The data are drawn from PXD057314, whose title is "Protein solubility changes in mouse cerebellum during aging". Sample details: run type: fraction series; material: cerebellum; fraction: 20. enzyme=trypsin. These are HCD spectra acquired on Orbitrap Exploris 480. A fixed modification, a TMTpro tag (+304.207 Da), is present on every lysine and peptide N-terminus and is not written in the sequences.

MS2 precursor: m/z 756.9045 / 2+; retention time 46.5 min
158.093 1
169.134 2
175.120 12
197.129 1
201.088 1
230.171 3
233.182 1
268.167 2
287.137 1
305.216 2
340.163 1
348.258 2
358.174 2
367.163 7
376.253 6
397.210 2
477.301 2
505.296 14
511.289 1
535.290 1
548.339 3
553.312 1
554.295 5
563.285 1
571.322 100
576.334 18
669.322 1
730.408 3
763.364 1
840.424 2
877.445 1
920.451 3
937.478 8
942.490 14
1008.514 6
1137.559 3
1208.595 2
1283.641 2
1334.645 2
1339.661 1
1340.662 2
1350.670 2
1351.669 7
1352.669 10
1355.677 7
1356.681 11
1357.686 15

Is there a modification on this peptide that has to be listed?
No, there is none to report.

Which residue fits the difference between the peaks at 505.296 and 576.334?
The interval measures 71.038 and matches alanine (A), residue mass 71.037.

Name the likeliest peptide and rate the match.
#1 AEAPGPDPVAER (near certain, 99%)

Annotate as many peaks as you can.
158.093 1 y1-NH3
169.134 2 PV-CO internal
175.120 12 y1
197.129 1 PV internal
201.088 1 EA internal
230.171 3 ?
233.182 1 ?
268.167 2 PVA internal
287.137 1 y2-NH3
305.216 2 tag ion
340.163 1 ?
348.258 2 a1
358.174 2 y3-NH3
367.163 7 PGPD internal
376.253 6 b1
397.210 2 PVAE internal
477.301 2 a2
505.296 14 b2
511.289 1 ?
535.290 1 ?
548.339 3 a3
553.312 1 y5-H2O
554.295 5 y5-NH3
563.285 1 PGPDPV internal
571.322 100 y5
576.334 18 b3
669.322 1 y6-NH3
730.408 3 b5
763.364 1 ?
840.424 2 y8
877.445 1 ?
920.451 3 y9-NH3
937.478 8 y9
942.490 14 b7
1008.514 6 y10
1137.559 3 y11
1208.595 2 ?
1283.641 2 ?
1334.645 2 ?
1339.661 1 ?
1340.662 2 ?
1350.670 2 ?
1351.669 7 ?
1352.669 10 ?
1355.677 7 ?
1356.681 11 ?
1357.686 15 ?

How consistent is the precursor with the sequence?
That is an error of +2.6 ppm, since the calculated m/z is 756.9025.

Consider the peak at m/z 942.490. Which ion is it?
Assignment for m/z 942.490: b7, i.e. the first 7 residues (AEAPGPD), charge 1+.

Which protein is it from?
Anoctamin-8 (Ano8, Q6PB70), residues 927 to 938.

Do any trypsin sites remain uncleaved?
It has none.